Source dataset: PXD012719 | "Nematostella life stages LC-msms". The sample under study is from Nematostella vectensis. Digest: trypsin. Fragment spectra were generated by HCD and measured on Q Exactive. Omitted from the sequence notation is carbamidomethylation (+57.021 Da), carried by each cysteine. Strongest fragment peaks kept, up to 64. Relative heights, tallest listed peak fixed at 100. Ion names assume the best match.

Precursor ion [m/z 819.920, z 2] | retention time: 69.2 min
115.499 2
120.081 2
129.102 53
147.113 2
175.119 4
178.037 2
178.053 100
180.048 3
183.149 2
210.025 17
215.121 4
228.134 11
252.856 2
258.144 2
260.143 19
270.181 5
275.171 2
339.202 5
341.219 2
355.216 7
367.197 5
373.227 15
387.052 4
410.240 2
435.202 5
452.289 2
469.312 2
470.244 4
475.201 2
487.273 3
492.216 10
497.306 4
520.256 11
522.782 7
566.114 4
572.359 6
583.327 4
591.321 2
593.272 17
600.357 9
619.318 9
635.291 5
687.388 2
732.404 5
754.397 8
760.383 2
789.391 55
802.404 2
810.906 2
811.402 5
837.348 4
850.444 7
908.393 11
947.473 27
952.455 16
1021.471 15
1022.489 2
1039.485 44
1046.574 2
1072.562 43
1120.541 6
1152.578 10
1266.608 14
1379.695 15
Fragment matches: 129.102 y1-H2O; 147.113 y1; 228.134 int(LN); 258.144 y2-NH3; 260.143 b2; 275.171 y2; 341.219 int(LNI); 355.216 b3-H2O; 373.227 b3; 435.202 y3; 469.312 int(KLNI); 470.244 b4-NH3; 475.201 y4-NH3; 487.273 b4; 492.216 y4; 520.256 y9++; 572.359 a5; 583.327 b5-NH3; 593.272 y5; 600.357 b5; 687.388 b6; 754.397 y13++; 789.391 y7; 810.906 precursor-H2O++; 811.402 precursor-NH3++; 850.444 b7; 952.455 y8; 1021.471 y9-H2O; 1039.485 y9; 1046.574 b9; 1152.578 y10; 1266.608 y11; 1379.695 y12
Call: MKLNISYPVTGCQK
Match probability: 0.99
Chemical formula: C71H119N19O21S2; Calculated monoisotopic mass: 1637.8269 Da; Bonds covered: 12 of 13; Protein match: 40S ribosomal protein S6 (NEMVEDRAFT_v1g245093, A7SGC3); Residues: 1-14; Organism: Nematostella vectensis; Neutral mass: 1637.825 Da